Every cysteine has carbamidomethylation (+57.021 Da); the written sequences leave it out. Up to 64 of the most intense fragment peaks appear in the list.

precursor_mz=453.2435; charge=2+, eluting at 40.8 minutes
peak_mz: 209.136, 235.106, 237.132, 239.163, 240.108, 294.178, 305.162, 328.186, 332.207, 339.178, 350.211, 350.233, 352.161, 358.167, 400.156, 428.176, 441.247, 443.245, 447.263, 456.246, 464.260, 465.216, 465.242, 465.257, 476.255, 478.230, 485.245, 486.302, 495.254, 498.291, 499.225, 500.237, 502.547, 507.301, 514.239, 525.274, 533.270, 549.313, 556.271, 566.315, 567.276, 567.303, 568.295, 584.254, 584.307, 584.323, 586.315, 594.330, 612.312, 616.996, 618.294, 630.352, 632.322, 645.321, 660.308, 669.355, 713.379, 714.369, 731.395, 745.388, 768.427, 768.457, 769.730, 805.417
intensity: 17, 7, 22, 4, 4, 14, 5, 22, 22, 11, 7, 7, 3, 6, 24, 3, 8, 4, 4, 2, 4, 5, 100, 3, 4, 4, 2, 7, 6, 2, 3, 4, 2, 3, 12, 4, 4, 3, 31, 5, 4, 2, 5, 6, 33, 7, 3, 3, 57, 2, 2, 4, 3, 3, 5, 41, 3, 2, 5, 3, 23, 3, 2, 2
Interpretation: HVIDFFK [0.99]
Mods: none; Molecular formula: C45H64N10O10; Theoretical neutral mass: 904.4807 Da; Backbone bonds with an ion: 5 of 6; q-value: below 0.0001; Organism: Homo sapiens; Order not fixed by the main ion series: F6-K7
Assignments:
294.178 y2 +FK
441.247 y3 +F
556.271 y4 +D
669.355 y5 +I
768.427 y6 +V
237.132 b2 +HV
350.211 b3 +I
465.242 b4 +D
612.312 b5 +F
332.207 b3-H2O
209.136 a2
328.186 internal VID

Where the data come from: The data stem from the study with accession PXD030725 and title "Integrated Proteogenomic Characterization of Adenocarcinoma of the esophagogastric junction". Biological source: Homo sapiens. Conditions of this sample: material: esophagogastric junction tissue. The protein sample was treated with trypsin for digestion. MS instrument: autoflex.